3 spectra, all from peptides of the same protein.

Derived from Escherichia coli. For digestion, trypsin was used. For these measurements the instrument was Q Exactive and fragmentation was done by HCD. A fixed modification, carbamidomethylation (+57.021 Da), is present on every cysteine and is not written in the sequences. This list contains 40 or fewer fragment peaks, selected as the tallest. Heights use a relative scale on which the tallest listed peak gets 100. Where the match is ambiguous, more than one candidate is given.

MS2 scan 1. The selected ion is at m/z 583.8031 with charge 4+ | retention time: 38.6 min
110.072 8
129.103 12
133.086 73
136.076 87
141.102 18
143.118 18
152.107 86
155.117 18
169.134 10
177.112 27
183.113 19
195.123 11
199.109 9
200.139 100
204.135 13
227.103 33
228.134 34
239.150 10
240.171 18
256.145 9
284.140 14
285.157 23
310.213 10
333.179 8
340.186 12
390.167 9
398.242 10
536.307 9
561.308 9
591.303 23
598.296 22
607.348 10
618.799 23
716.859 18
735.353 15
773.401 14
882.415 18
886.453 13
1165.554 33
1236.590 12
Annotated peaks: immonium H = 110.072, y(1)-H2O+ = 129.103, immonium Y = 136.076, internal-PE-CO = 199.109, a(2)+ = 200.139, y(2)+ = 204.135, internal-PE = 227.103, b(2)+ = 228.134, internal-PW-CO = 256.145, internal-PW = 284.140, b(3)+ = 285.157, internal-IK(+68.03) = 310.213, y(3)+ = 333.179, internal-PEI = 340.186, internal-YPE = 390.167, b(4)+ = 398.242, internal-PEIK(+68.03) = 536.307, b(5)+ = 561.308, y(14)+++ = 591.303, y(5)+ = 598.296, internal-PEIK(+68.03)A = 607.348, y(10)++ = 618.799, y(11)++ = 716.859, y(6)+ = 735.353, y(12)++ = 773.401, y(7)+ = 882.415, y(14)++ = 886.453, y(9)+ = 1165.554, y(10)+ = 1236.590
Possible identities:
- NIGIYPEIK(+68.03)APWFHHQEGK (prob. 0.99)

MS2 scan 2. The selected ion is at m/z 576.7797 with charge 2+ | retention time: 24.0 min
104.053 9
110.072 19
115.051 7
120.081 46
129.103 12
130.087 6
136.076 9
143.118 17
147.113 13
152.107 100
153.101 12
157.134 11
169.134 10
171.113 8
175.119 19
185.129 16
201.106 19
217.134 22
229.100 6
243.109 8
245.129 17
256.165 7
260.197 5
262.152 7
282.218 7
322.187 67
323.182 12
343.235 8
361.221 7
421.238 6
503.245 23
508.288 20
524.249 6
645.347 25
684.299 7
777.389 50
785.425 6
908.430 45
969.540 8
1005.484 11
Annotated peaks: immonium M = 104.053, immonium F = 120.081, y(1)+ = 175.119, internal-PM-CO = 201.106, a(2)+ = 217.134, internal-PM = 229.100, b(2)+ = 245.129, y(2)+ = 322.187, y(8)++ = 503.245, y(4)+ = 524.249, internal-PMGK(+68.03)SD = 684.299, y(6)+ = 777.389, y(7)+ = 908.430, y(8)+ = 1005.484
Possible identities:
- FPMGK(+68.03)SDFR (prob. 0.99)

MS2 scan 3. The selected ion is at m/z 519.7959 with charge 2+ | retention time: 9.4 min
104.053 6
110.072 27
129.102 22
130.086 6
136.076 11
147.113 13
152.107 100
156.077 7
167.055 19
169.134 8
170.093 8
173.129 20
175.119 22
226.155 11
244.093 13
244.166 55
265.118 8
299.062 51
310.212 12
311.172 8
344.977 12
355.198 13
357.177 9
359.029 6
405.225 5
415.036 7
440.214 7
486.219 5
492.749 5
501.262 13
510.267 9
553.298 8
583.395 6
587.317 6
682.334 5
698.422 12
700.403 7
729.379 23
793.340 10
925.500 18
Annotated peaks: y(1)-H2O+ = 129.102, y(1)-NH3+ = 130.086, y(1)+ = 147.113, y(2)-H2O+ = 226.155, y(2)+ = 244.166, b(2)+ = 310.212, y(3)-H2O+ = 355.198, internal-NEL = 357.177, internal-K(+68.03)NE = 440.214, internal-NELE = 486.219, b(4)+ = 553.298, y(6)+ = 729.379, y(7)+ = 925.500
Possible identities:
- IK(+68.03)NELEPK (prob. 0.99)

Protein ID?
Glycerophosphodiester phosphodiesterase, periplasmic (glpQ, P09394).

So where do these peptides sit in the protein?
FPMGKSDFR (136-144), NIGIYPEIKAPWFHHQEGK (165-183), IKNELEPK (218-225).

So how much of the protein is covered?
In residues: 36 of 358, or 10%.